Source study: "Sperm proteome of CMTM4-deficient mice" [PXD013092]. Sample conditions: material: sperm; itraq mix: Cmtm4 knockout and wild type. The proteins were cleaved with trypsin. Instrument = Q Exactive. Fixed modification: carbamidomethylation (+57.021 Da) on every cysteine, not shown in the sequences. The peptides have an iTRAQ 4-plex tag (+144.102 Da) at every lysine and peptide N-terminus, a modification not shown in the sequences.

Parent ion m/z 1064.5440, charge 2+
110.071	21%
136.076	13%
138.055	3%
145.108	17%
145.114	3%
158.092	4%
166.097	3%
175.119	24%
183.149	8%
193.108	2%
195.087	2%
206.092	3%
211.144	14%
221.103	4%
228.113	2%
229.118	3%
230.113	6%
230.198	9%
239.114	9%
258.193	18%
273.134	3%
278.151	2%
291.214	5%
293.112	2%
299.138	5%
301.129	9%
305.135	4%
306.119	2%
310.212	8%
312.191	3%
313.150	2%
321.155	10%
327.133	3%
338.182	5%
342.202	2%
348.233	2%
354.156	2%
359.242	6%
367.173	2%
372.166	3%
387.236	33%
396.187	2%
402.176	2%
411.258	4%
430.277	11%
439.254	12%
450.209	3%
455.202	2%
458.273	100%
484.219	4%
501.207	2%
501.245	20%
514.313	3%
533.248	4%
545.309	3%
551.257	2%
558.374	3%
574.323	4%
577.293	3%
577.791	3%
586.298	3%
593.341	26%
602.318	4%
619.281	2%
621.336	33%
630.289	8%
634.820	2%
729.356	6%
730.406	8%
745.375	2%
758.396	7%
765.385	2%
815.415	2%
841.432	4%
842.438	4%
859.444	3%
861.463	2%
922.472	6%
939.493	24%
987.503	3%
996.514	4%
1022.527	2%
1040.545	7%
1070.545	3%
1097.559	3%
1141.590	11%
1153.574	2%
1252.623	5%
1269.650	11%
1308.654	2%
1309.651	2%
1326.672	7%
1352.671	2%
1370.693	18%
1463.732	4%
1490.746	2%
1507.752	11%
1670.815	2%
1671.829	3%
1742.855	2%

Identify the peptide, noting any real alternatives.
LEAYHTQTTPLVEYYR [firm, 99%]

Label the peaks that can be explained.
imm. H = 110.071, imm. Y = 136.076, intact tag = 145.108, y1-NH3+ = 158.092, y1+ = 175.119, int. PL-CO = 183.149, int. PL = 211.144, int. HT-H2O = 221.103, int. VE = 229.118, int. TQ = 230.113, a1+ = 230.198, int. HT = 239.114, b1+ = 258.193, int. YH-CO = 273.134, int. EY = 293.112, int. YY-CO = 299.138, int. YH = 301.129, int. PLV = 310.212, int. TPL = 312.191, y2-NH3+ = 321.155, int. YY = 327.133, y2+ = 338.182, int. LVE = 342.202, a2+ = 359.242, int. HTQ = 367.173, int. AYH = 372.166, b2+ = 387.236, int. YHT = 402.176, int. TPLV = 411.258, a3+ = 430.277, int. PLVE = 439.254, b3+ = 458.273, y3-NH3+ = 484.219, int. EAYH = 501.207, y3+ = 501.245, b9-H2O++ = 586.298, a4+ = 593.341, int. PLVEY = 602.318, b4+ = 621.336, y4+ = 630.289, b10-H2O++ = 634.820, y5+ = 729.356, y12-H2O++ = 745.375, b5+ = 758.396, int. PLVEYY = 765.385, b6-H2O+ = 841.432, y6+ = 842.438, b6+ = 859.444, y7-NH3+ = 922.472, y7+ = 939.493, b7+ = 987.503, y8-H2O+ = 1022.527, y8+ = 1040.545, b8-H2O+ = 1070.545, y9+ = 1141.590, y10-NH3+ = 1252.623, y10+ = 1269.650, y11+ = 1370.693, y12+ = 1507.752, y13+ = 1670.815, y13+ isotope = 1671.829

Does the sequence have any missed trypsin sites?
No missed cleavages.

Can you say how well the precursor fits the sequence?
The calculated m/z is 1064.5452, so the error is -1.1 ppm.

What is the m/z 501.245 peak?
Peak m/z 501.245 -> y3+: the last 3 residues (YYR), charge 1+.

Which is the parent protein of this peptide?
Adenylate kinase 2, mitochondrial (Ak2, Q9WTP6), residues 187 to 202.